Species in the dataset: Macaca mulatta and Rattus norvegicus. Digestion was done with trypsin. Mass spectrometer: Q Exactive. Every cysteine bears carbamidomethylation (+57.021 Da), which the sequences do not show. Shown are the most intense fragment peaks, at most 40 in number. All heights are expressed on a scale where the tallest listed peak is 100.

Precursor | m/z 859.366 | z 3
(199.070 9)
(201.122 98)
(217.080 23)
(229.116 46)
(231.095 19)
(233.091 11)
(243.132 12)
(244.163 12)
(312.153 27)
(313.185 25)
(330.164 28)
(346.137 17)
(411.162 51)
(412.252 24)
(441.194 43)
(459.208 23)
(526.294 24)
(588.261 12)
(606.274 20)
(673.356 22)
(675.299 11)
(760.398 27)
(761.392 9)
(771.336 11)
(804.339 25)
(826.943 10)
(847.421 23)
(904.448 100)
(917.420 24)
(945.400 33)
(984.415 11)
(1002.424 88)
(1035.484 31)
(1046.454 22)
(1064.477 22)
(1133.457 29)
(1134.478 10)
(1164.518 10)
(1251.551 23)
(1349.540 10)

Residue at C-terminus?
That is lysine (K).

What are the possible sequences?
DLTEFSELEYSEMGSSFNVS(ph)PK
Conf.: 0.99

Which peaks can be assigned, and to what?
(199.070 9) int SE-18
(201.122 98) a2
(217.080 23) int SE
(229.116 46) b2
(231.095 19) int TE
(233.091 11) ?
(243.132 12) int EL
(244.163 12) y2
(312.153 27) b3-18
(313.185 25) y3-98
(330.164 28) b3
(346.137 17) ?
(411.162 51) y3
(412.252 24) y4-98
(441.194 43) b4-18
(459.208 23) b4
(526.294 24) y5-98
(588.261 12) b5-18
(606.274 20) b5
(673.356 22) y6-98
(675.299 11) b6-18
(760.398 27) y7-98
(761.392 9) ?
(771.336 11) y6
(804.339 25) b7-18
(826.943 10) ?
(847.421 23) y8-98
(904.448 100) y9-98
(917.420 24) b8-18
(945.400 33) y8
(984.415 11) y9-18
(1002.424 88) y9
(1035.484 31) y10-98
(1046.454 22) b9-18
(1064.477 22) b9
(1133.457 29) y10
(1134.478 10) ?
(1164.518 10) y11-98
(1251.551 23) y12-98
(1349.540 10) y12

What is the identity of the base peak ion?
The ion y9-98 accounts for m/z 904.448: the last 9 residues (GSSFNVSPK), charge 1+ after loss of phosphoric acid.

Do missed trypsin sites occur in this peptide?
Missed sites: 0.